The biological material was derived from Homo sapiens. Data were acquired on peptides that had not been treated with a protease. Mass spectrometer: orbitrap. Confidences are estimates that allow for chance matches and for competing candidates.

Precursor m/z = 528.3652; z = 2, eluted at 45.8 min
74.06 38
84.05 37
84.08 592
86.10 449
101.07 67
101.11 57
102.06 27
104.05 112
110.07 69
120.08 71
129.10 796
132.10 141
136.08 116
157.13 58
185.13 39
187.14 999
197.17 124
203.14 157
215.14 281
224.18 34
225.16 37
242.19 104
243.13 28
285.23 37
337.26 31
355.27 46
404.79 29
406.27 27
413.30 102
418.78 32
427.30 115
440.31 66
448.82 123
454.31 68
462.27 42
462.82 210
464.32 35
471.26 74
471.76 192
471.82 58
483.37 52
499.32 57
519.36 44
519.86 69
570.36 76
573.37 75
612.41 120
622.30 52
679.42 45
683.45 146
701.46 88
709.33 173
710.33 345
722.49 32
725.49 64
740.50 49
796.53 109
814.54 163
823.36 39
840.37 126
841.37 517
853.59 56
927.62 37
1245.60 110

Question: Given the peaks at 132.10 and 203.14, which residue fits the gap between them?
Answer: Here the gap is 71.04, a match for alanine (A) with its residue mass of 71.04.

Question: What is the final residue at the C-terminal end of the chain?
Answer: Residue: leucine or isoleucine (L/I).

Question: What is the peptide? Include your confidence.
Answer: KLLKKEIAL
Conf.: high

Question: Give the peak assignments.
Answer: 84.05 is Imm-E-H2O, 84.08 is Imm-K-NH3, 86.10 is Imm-L/I, 101.11 is a_1+, 102.06 is Imm-E, 132.10 is y_1+, 185.13 is y_2-H2O+, 203.14 is y_2+, 224.18 is b_2-H2O+, 225.16 is b_2-NH3+, 242.19 is b_2+, 337.26 is b_3-H2O+, 355.27 is b_3+, 418.78 is b_7-NH3++, 427.30 is b_7++, 454.31 is b_8-NH3++, 462.82 is b_8++, 464.32 is y_8++, 483.37 is b_4+, 499.32 is int LKKE, 519.36 is precursor-H2O++, 573.37 is y_5+, 683.45 is y_6-H2O+, 701.46 is y_6+, 722.49 is b_6-H2O+, 740.50 is b_6+, 796.53 is y_7-H2O+, 814.54 is y_7+, 853.59 is b_7+, 927.62 is y_8+